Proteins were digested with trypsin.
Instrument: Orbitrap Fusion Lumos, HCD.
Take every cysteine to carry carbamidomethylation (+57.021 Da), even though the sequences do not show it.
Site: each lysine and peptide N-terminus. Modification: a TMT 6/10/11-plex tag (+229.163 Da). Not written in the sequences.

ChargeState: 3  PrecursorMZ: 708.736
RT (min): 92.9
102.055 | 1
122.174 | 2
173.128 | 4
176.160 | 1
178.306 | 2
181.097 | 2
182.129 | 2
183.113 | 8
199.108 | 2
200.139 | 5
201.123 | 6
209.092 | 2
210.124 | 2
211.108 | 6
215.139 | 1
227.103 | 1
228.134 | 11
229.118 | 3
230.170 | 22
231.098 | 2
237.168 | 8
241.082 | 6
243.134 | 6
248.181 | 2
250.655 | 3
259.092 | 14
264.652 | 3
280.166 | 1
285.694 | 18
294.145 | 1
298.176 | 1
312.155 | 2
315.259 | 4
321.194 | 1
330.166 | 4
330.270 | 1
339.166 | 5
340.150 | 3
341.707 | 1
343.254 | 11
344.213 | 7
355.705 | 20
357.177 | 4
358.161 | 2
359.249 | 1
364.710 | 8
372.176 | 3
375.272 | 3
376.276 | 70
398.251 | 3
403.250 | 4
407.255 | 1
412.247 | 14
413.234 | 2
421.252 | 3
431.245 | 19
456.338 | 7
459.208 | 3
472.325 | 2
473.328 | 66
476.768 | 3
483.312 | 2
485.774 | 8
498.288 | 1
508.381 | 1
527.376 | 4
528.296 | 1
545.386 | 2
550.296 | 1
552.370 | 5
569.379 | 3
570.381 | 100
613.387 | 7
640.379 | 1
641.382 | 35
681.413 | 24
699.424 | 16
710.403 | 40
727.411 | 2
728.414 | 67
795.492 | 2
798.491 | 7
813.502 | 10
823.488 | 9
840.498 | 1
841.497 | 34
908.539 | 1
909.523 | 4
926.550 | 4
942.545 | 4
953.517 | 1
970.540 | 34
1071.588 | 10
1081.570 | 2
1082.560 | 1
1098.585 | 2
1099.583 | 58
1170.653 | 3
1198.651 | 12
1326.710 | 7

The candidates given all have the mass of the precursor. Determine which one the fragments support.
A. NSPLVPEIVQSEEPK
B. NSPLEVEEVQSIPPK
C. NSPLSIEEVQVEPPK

NSPLSIEEVQVEPPK, labeled C. Matched b and y ions: 7 for A, 9 for B and 18 for C.

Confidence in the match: 99%
Peak identities:
* 376.276 = y1
* 473.328 = y2
* 237.168 = y2^2
* 570.381 = y3
* 285.694 = y3^2
* 699.424 = y4
* 798.491 = y5
* 926.550 = y6
* 344.213 = b1
* 431.245 = b2
* 528.296 = b3
* 641.382 = b4
* 728.414 = b5
* 841.497 = b6
* 970.540 = b7
* 1099.583 = b8
* 1198.651 = b9
* 1326.710 = b10
* 359.249 = y1-NH3
* 552.370 = y3-H2O
* 681.413 = y4-H2O
* 908.539 = y6-H2O
* 909.523 = y6-NH3
* 413.234 = b2-H2O
* 710.403 = b5-H2O
* 823.488 = b6-H2O
* 953.517 = b7-NH3
* 1081.570 = b8-H2O
* 1082.560 = b8-NH3
* 403.250 = a2
* 613.387 = a4
* 813.502 = a6
* 942.545 = a7
* 1071.588 = a8
* 1170.653 = a9
* 173.128 = LS-CO internal
* 183.113 = LS-H2O internal
* 199.108 = EP-CO internal
* 200.139 = VQ-CO internal
* 201.123 = LS internal
* 209.092 = EP-H2O internal
* 211.108 = EV-H2O internal
* 215.139 = IE-CO internal
* 227.103 = EP internal
* 228.134 = VQ internal
* 229.118 = EV internal
* 231.098 = EE-CO internal
* 241.082 = EE-H2O internal
* 243.134 = IE internal
* 259.092 = EE internal
* 280.166 = SPL-H2O internal
* 298.176 = SPL internal
* 312.155 = SIE-H2O internal
* 330.166 = SIE internal
* 339.166 = EVQ-H2O internal
* 340.150 = EEV-H2O internal
* 357.177 = EVQ internal
* 358.161 = EEV internal
* 372.176 = IEE internal
* 459.208 = SIEE internal
* 102.055 = E immonium
* 230.170 = intact tag